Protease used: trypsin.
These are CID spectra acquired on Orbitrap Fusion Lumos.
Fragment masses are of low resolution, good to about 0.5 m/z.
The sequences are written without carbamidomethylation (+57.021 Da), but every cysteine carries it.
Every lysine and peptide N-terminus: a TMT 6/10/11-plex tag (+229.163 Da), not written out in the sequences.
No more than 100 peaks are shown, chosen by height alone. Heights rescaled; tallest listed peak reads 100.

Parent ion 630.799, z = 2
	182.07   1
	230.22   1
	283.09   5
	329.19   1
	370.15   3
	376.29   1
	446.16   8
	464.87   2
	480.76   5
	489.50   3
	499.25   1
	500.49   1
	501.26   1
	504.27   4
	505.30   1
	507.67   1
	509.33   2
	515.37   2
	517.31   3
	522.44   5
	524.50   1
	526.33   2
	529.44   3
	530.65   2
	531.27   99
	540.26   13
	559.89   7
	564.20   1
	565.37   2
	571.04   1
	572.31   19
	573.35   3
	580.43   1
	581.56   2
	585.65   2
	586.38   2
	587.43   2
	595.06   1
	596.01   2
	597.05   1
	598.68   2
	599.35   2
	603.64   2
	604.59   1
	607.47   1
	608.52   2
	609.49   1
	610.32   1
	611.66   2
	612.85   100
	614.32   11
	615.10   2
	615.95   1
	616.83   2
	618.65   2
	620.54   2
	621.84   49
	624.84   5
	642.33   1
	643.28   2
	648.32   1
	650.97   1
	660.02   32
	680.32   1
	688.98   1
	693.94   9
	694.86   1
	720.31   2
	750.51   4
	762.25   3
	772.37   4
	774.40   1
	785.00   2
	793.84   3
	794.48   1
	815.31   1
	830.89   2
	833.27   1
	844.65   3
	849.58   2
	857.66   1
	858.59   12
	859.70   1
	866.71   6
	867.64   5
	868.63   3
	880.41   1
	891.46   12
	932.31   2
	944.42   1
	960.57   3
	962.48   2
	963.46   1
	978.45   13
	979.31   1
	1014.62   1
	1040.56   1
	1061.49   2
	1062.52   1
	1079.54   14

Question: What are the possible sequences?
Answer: VGDFNESTY
Probability: 99%

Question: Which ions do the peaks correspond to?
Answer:
- 283.09: y2
- 370.15: y3
- 762.25: b5
- 891.46: b6
- 978.45: b7
- 1079.54: b8
- 960.57: b7-H2O
- 621.84: parent-H2O^2+
- 979.31: b7 13C

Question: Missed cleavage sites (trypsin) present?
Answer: Missed cleavages: none.

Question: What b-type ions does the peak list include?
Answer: b5, b6, b7 and b8.